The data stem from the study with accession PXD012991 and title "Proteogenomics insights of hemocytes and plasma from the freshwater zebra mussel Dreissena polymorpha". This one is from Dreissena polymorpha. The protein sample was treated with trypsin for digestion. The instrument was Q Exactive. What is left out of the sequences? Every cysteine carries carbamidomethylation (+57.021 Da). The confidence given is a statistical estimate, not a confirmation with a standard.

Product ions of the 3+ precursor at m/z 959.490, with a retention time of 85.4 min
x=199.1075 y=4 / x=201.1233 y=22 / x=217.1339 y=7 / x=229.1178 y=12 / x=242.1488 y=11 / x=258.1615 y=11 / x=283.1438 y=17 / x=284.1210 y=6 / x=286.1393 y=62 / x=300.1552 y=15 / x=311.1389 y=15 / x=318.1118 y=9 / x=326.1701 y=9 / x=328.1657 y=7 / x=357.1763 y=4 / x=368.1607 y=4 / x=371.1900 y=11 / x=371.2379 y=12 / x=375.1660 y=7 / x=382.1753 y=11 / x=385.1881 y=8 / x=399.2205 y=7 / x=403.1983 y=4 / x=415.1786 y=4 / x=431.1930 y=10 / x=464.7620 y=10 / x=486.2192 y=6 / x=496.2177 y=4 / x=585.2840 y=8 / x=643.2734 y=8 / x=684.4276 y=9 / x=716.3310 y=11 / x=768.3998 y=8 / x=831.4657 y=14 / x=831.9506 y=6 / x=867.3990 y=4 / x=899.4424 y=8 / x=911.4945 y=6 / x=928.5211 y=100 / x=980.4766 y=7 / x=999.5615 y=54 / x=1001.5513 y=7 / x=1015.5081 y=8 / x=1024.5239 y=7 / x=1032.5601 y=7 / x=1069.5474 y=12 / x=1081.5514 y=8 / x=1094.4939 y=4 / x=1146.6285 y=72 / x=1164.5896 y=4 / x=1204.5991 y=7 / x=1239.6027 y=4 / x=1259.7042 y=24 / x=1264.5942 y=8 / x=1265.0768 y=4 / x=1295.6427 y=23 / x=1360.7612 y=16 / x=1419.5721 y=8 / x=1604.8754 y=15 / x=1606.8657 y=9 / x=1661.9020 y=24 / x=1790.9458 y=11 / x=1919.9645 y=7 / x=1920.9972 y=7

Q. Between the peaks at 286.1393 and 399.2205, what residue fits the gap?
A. Peak-to-peak difference 113.0812; matches leucine or isoleucine (L/I), residue mass 113.0841.

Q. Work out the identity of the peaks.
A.
  831.4657 y7
  928.5211 y8 +P
  464.7620 y8++
  999.5615 y9 +A
  1146.6285 y10 +F
  1259.7042 y11 +L
  1360.7612 y12 +T
  1604.8754 y14 +PF
  1661.9020 y15 +G
  1790.9458 y16 +E
  1919.9645 y17 +E
  1024.5239 y18++ +Q
  1239.6027 y22++
  286.1393 b3 +VAD
  399.2205 b4 +I
  585.2840 b6 +AD
  716.3310 b7 +M
  911.4945 y8-NH3
  1015.5081 y18-H2O++
  199.1075 internal-PT
  201.1233 internal-DI-CO
  229.1178 internal-DI
  242.1488 internal-LQ
  284.1210 internal-EGP
  300.1552 internal-ADI
  318.1118 internal-ADM
  371.1900 internal-LQE
  403.1983 internal-GPFT
  415.1786 internal-DIAD
  431.1930 internal-IADM

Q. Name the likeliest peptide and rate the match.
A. VADIADMLQEEGPFTLFAPTNEALKR
Assignment confidence: 99%
Next best: -

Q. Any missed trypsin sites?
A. n = 1; after K25.

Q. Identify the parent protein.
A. FAS1 domain-containing protein (DPMN_084567, A0A9D3YET0), residues 658 to 683.

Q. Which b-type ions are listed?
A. b3, b4, b6 and b7.

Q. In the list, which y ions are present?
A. y7, y8, y9, y10, y11, y12, y14, y15, y16, y17, y18 and y22.